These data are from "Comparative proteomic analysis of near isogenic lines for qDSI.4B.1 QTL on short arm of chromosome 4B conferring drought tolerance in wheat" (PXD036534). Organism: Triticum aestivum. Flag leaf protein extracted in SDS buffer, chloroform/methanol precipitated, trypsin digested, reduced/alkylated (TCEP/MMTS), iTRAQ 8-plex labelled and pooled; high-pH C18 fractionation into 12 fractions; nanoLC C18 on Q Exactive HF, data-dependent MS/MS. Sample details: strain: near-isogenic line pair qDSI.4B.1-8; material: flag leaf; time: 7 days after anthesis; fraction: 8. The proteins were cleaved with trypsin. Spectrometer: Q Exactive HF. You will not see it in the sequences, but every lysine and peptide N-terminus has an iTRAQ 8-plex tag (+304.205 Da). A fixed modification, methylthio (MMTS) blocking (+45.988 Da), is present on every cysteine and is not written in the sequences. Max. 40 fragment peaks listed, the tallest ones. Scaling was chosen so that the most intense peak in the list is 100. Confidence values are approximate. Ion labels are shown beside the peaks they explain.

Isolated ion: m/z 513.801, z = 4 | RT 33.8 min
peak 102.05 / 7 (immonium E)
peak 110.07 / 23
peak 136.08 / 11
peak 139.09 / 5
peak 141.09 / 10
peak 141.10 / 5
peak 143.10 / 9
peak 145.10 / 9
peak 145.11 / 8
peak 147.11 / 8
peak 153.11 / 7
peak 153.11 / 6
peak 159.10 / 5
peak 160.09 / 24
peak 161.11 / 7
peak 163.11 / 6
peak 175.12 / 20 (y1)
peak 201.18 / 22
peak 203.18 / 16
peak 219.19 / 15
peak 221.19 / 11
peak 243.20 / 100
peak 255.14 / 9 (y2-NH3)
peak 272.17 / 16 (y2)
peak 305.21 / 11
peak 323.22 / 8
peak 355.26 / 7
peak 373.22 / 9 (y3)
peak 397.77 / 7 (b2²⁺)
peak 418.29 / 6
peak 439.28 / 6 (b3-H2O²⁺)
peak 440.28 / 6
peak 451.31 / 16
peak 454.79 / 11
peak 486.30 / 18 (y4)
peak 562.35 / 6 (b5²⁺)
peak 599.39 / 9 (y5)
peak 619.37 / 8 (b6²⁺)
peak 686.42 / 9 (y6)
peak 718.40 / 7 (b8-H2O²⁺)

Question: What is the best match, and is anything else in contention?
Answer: GKTEVNESLLTPR (confidence 0.99)

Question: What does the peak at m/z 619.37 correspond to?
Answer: Peak at m/z 619.37, assigned b6²⁺: the first 6 residues (GKTEVN), charge 2+.